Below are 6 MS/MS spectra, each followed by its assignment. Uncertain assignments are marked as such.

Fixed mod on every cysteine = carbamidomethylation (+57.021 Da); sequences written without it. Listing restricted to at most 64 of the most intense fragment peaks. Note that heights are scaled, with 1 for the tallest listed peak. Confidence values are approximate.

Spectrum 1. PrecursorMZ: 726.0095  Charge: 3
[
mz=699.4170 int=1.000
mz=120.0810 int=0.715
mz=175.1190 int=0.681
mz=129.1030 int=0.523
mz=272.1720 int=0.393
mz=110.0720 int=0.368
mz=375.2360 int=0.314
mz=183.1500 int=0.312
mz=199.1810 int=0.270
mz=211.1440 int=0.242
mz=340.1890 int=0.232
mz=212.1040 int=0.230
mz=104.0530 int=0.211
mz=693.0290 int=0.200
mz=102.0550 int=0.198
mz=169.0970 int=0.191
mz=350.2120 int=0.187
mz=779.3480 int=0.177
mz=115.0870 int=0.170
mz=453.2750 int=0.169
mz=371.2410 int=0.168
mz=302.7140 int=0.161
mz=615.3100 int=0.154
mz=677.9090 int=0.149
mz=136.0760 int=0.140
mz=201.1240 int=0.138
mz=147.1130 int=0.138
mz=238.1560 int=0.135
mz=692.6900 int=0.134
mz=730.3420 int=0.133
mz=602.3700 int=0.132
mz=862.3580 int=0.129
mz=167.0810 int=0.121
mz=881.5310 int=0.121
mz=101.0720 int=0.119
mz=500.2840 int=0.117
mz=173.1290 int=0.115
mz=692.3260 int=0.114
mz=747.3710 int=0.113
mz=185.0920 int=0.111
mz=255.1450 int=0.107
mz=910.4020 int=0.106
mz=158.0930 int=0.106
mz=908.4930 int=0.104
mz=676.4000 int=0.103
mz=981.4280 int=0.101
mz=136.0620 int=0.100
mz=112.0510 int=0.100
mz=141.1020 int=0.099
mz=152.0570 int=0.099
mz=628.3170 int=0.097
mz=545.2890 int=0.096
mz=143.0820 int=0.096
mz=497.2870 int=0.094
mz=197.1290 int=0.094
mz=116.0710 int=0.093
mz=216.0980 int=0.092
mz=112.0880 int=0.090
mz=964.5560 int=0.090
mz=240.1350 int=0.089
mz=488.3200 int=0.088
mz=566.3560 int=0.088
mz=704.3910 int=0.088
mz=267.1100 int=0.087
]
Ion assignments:
m/z 104.0530: immonium M
m/z 112.0880: immonium R-17
m/z 158.0930: y1-17
m/z 175.1190: y1
m/z 350.2120: y6(2+)
m/z 375.2360: y3
m/z 488.3200: y4
m/z 545.2890: b5
m/z 602.3700: y5
m/z 692.3260: b6
m/z 693.0290: precursor-98(3+)
m/z 699.4170: y6
m/z 779.3480: b7
m/z 881.5310: y8-98
m/z 910.4020: b8
m/z 981.4280: b9
Peptide: RSMLGM(+15.99)SMANTS(+79.97)LPNISLR selected as M+1
Chance of being right: 85%
Close rivals: RSMLGM(+15.99)SMANT(+79.97)SLPNISLR selected as M+1 (confidence 10%)
Same sequence; the site is what is uncertain.

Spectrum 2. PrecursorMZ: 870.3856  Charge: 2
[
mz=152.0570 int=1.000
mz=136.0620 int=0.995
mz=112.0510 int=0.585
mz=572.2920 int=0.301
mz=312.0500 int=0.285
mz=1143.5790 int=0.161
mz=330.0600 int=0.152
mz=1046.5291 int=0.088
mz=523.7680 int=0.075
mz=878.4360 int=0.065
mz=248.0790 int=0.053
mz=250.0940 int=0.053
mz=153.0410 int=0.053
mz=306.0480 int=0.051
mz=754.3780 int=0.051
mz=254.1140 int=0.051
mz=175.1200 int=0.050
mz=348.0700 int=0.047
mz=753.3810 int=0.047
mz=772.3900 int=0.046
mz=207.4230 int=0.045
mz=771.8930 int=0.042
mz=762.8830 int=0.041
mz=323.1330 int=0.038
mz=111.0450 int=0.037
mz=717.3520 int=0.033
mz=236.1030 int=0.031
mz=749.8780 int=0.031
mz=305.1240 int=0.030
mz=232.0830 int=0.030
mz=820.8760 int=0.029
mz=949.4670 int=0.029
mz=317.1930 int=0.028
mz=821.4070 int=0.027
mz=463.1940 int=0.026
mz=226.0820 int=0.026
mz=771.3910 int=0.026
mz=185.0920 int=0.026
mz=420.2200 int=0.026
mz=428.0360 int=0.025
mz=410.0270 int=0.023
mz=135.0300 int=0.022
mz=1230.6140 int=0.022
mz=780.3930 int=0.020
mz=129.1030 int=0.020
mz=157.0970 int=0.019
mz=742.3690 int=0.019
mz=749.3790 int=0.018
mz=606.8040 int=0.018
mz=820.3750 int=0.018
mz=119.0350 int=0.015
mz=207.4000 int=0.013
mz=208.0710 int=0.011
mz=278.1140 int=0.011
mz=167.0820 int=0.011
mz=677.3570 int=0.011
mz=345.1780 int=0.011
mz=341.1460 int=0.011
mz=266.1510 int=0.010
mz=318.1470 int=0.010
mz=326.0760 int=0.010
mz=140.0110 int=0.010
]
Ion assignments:
m/z 175.1200: y1
m/z 326.0760: b3
m/z 420.2200: y4
m/z 523.7680: y12(2+)
m/z 572.2920: y13(2+)
m/z 606.8040: y14-18(2+)
m/z 677.3570: y7
m/z 742.3690: y17-98(2+)
m/z 821.4070: y9
m/z 878.4360: y10
m/z 949.4670: y11
m/z 1046.5291: y12
m/z 1143.5790: y13
m/z 1230.6140: y14
Peptide: ASS(+79.97)PSSPPAGGSTGVSSAR
Chance of being right: 80%
Close rivals: ASSPSS(+79.97)PPAGGSTGVSSAR (confidence 5%); AS(+79.97)SPSSPPAGGSTGVSSAR (confidence 5%); ASSPS(+79.97)SPPAGGSTGVSSAR (confidence 5%)
Same sequence; the site is what is uncertain.

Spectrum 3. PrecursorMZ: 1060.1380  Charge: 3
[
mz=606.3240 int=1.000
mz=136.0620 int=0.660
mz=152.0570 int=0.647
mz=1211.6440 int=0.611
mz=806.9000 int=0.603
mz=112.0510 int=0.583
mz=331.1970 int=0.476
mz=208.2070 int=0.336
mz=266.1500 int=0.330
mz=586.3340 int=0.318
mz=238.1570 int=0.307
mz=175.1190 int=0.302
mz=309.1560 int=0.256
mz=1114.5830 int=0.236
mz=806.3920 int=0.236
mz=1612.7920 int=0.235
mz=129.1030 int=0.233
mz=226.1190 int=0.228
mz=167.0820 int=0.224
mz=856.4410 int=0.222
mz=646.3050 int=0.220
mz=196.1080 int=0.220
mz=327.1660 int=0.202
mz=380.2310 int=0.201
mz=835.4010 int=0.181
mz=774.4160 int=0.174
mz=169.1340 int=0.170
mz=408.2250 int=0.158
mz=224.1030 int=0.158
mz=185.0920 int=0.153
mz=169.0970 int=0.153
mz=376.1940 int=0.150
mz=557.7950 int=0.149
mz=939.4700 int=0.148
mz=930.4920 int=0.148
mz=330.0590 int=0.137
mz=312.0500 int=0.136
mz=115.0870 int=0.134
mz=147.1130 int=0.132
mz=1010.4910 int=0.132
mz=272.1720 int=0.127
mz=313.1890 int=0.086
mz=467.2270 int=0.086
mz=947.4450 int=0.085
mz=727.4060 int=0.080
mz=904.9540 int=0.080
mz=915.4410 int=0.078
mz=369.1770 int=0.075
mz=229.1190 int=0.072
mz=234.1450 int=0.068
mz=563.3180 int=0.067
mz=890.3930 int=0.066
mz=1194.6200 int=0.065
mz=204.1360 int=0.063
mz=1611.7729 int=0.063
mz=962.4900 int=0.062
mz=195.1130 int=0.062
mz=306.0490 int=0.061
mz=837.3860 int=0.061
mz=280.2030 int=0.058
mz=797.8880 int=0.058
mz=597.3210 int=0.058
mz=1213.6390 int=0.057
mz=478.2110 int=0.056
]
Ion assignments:
m/z 175.1190: y1
m/z 266.1500: int(APP)
m/z 309.1560: int(TPQ-18)
m/z 327.1660: int(TPQ)
m/z 376.1940: y4
m/z 557.7950: y12(2+)
m/z 586.3340: y6
m/z 597.3210: y13-18(2+)
m/z 606.3240: y13(2+)
m/z 774.4160: y8
m/z 856.4410: y9-17
m/z 930.4920: y10
m/z 1114.5830: y12
m/z 1194.6200: y13-17
m/z 1211.6440: y13
Peptide: S(+79.97)NTNGSSNGAAPAN(+0.98)GTPQTSAPPSGVSTPIGSGR selected as M+1
Chance of being right: 20%
Close rivals: S(+79.97)NTNGSSN(+0.98)GAAPANGTPQTSAPPSGVSTPIGSGR selected as M+1 (confidence 15%); S(+79.97)NTN(+0.98)GSSNGAAPANGTPQTSAPPSGVSTPIGSGR selected as M+1 (confidence 15%)

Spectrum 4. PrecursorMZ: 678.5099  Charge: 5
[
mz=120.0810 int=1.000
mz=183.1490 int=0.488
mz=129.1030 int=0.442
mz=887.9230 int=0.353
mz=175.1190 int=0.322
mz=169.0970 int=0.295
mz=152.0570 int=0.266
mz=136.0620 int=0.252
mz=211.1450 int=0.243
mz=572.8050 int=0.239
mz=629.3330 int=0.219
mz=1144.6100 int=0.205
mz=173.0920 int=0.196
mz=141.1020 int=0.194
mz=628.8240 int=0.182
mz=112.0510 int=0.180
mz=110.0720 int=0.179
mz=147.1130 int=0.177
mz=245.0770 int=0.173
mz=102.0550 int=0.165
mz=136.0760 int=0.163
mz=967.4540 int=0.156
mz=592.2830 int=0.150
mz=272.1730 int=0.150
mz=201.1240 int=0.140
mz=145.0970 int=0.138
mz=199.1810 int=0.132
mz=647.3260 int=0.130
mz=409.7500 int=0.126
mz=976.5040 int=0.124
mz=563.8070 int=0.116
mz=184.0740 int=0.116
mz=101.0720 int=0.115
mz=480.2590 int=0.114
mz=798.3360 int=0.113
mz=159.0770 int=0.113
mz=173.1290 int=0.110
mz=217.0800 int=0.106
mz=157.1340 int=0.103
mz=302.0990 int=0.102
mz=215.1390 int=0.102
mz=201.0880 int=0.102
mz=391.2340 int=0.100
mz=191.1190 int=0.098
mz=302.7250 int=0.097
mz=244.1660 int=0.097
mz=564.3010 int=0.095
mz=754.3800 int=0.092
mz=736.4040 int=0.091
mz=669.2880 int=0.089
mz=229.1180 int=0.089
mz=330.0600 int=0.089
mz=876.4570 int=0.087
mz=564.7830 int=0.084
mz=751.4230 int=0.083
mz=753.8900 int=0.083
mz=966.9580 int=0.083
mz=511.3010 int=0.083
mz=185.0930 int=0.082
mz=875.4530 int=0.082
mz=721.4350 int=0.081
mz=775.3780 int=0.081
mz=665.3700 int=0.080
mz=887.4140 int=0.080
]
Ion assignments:
m/z 102.0550: immonium E
m/z 120.0810: immonium F
m/z 145.0970: a2
m/z 173.0920: b2
m/z 175.1190: y1
m/z 302.0990: int(DEG)
m/z 480.2590: y4
m/z 665.3700: y6
m/z 736.4040: y7
m/z 887.4140: b10
m/z 887.9230: y16-98(2+)
m/z 966.9580: y18-98(2+)
m/z 967.4540: y18-98(2+)+i
m/z 976.5040: y9-18
Peptide: TAAEVADSAALLDEGTPEDRVS(+79.97)DEEAGKTGFR selected as M+1
Chance of being right: 80%
Close rivals: TAAEVADSAALLDEGT(+79.97)PEDRVSDEEAGKTGFR selected as M+1 (confidence 10%)
Same sequence; the site is what is uncertain.

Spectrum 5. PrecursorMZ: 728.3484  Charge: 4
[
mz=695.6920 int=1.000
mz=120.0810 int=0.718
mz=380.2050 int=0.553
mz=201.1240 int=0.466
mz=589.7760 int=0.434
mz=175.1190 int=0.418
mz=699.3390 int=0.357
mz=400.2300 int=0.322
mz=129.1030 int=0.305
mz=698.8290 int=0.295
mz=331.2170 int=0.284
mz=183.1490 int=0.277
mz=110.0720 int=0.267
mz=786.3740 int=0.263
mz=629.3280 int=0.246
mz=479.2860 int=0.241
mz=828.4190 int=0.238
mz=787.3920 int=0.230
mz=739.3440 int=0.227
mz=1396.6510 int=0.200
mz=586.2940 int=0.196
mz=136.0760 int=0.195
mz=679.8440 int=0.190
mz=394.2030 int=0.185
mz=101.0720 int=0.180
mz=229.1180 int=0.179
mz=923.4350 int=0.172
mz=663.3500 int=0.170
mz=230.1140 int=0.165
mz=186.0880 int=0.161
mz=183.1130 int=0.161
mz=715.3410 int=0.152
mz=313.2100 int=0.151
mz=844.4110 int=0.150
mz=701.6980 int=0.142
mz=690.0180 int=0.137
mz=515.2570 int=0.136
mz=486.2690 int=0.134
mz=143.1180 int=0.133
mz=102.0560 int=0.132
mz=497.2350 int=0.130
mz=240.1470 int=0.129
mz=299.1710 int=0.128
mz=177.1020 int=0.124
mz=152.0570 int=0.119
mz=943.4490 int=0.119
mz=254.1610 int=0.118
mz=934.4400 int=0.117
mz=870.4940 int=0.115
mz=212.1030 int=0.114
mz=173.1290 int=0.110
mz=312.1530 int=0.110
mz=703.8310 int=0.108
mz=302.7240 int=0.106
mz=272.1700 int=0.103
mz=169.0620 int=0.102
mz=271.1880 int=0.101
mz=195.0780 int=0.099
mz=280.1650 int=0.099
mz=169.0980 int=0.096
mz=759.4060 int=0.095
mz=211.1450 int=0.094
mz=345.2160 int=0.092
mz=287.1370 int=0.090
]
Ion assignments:
m/z 101.0720: immonium Q
m/z 102.0560: a1
m/z 110.0720: immonium H
m/z 175.1190: y1
m/z 201.1240: a2
m/z 229.1180: b2
m/z 254.1610: y2-18
m/z 272.1700: y2
m/z 287.1370: int(TQG)
m/z 299.1710: int(QGL)
m/z 312.1530: b3-18
m/z 400.2300: y3
m/z 497.2350: b5-18
m/z 515.2570: y4
m/z 699.3390: y6
m/z 703.8310: y13(2+)
m/z 739.3440: y14(2+)
m/z 786.3740: y7
m/z 844.4110: y16(2+)
m/z 923.4350: y8
Peptide: EVTQGLIGQQS(+79.97)PIASTSAHHSPSDQPR selected as M+2
Chance of being right: 70%
Close rivals: EVT(+79.97)QGLIGQQSPIASTSAHHSPSDQPR selected as M+2 (confidence 20%)
Same sequence; the site is what is uncertain.

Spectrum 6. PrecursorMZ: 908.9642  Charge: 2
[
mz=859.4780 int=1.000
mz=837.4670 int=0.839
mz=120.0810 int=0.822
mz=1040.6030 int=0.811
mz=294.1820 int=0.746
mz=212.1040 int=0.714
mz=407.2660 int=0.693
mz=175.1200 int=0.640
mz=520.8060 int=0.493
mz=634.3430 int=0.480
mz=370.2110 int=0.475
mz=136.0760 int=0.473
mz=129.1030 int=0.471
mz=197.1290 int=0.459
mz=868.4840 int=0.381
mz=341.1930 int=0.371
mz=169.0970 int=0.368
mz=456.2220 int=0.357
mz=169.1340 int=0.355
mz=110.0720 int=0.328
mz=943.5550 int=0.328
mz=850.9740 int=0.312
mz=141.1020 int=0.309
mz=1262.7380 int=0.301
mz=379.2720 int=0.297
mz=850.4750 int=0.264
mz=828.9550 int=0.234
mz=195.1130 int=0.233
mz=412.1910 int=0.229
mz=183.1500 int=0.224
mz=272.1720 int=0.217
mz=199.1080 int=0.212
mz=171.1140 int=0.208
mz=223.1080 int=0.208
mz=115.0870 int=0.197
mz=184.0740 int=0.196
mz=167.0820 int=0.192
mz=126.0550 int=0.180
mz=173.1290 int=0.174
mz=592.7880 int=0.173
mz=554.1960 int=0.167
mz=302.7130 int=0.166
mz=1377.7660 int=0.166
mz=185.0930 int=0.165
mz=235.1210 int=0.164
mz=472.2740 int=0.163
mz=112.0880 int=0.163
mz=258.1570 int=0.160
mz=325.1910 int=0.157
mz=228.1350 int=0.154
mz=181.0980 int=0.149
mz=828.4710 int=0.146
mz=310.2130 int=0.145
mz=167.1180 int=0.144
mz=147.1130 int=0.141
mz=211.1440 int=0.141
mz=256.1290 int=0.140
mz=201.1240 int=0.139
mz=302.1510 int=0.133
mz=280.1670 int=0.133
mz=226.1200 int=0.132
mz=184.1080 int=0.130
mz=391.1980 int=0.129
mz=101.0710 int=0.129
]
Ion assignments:
m/z 112.0880: immonium R-17
m/z 175.1200: y1
m/z 258.1570: b2
m/z 341.1930: b3-98
m/z 456.2220: b4-98
m/z 554.1960: b4
m/z 859.4780: precursor-98(2+)
m/z 1262.7380: y12
m/z 1377.7660: y13
Peptide: RTT(+79.97)DILSSISTTLTAR selected as M+1
Chance of being right: 70%
Close rivals: RT(+79.97)TDILSSISTTLTAR selected as M+1 (confidence 5%)
Same sequence; the site is what is uncertain.

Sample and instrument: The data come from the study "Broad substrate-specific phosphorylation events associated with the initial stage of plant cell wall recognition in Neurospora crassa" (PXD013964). This sample is of Neurospora crassa origin. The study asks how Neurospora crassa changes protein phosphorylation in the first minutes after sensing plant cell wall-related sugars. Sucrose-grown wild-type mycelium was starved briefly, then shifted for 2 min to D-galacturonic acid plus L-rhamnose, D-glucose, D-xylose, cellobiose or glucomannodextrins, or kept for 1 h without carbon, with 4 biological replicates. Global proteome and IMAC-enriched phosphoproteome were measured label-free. For digestion, trypsin was used. The instrument was Q Exactive.